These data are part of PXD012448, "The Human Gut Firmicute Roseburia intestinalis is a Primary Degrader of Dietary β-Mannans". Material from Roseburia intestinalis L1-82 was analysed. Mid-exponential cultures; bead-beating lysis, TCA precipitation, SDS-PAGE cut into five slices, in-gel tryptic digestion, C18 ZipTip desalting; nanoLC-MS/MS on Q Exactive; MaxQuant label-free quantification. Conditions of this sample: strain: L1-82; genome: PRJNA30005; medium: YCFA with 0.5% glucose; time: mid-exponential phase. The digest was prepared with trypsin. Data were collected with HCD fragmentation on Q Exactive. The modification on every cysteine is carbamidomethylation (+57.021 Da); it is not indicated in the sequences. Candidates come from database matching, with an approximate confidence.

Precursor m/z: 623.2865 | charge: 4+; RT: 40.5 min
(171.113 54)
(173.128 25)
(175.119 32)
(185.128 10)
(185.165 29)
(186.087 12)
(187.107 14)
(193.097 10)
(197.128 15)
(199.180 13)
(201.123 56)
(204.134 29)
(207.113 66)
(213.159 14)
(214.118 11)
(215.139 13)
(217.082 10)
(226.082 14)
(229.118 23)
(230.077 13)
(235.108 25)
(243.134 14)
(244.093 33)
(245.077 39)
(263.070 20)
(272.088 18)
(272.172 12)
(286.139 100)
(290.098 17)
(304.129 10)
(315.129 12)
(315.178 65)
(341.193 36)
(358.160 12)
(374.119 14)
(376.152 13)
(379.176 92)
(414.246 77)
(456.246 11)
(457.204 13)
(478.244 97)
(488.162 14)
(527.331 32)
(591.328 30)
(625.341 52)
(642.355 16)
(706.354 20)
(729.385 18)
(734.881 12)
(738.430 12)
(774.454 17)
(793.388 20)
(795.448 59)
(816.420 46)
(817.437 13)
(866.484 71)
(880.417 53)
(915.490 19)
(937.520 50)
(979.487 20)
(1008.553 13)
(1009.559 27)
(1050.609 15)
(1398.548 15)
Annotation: {"y1": 175.12, "y3": 379.18, "y4": 478.24, "y5": 591.33, "y6": 706.35, "y7": 793.39, "y8": 880.42, "y9": 979.49, "b3": 214.12, "b5": 457.20, "b13": 1398.55, "y3-CH4SO": 315.18, "y4-CH4SO": 414.25, "y5-CH4SO": 527.33, "y6-CH4SO": 642.36, "y7-CH4SO": 729.39, "y8-CH4SO": 816.42, "y9-CH4SO": 915.49, "int SSD-H2O": 272.09, "int SSD": 290.10, "int ANE": 315.13, "int DEI": 358.16, "int EDE": 374.12, "int NEDE": 488.16}
Call: AAANESFGYNEDEIVSSDIVGM[Oxidation]R (high)
Modifications: oxidation on M22; Molecular formula: C104H160N28O41S; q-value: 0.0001; Protein: Glyceraldehyde-3-phosphate dehydrogenase (gap, C7GDN3); Protein positions: 267-289; Taxon: Roseburia intestinalis; Order taken from the database: N4-E5, S6-E13, G21-M22
Likely co-fragmented peptide: VADLGVDM[Oxidation]LAAGIGNIHGK (3+), giving b2 171.11, y2 204.13, b3 286.14, y3 341.19, b5 456.25, y6 625.34, y7 738.43, y8 795.45, y9 866.48, y10 937.52, y11 1050.61